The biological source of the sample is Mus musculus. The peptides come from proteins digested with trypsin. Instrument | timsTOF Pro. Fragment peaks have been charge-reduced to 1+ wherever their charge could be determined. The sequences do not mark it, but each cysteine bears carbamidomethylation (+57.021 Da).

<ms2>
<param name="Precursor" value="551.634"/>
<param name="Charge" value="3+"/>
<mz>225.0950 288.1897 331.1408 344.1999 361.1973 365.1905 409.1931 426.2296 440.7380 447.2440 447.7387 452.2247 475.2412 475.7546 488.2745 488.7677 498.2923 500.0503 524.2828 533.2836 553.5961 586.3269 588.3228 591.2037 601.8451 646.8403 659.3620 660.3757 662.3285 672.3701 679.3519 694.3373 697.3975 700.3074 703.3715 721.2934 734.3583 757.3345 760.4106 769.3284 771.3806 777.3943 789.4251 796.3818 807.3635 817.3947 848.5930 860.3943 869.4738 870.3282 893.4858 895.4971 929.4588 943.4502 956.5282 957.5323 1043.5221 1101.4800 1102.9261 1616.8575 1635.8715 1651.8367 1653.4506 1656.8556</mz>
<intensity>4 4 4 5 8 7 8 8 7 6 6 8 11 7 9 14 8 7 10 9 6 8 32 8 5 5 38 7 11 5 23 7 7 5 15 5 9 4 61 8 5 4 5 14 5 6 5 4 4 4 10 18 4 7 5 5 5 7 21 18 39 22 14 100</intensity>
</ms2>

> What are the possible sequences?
{"SHNIVQK(hib)TALNWR": "90%"}

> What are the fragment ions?
y2 +WR	361.20
y3 +N	475.24
y4 +L	588.32
y5 +A	659.36
y6 +T	760.41
b2 +SH	225.10
b4 +NI	452.22
b6 +VQ	679.35
b7 +K(hib)	893.49
b7^2	447.24
b9^2 +TA	533.28
y7-18	956.53
b6-17	662.33
b8-18^2	488.77
b9-18^2	524.28
internal HNI	365.19
y7-18+i	957.53

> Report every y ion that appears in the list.
y2, y3, y4, y5 and y6.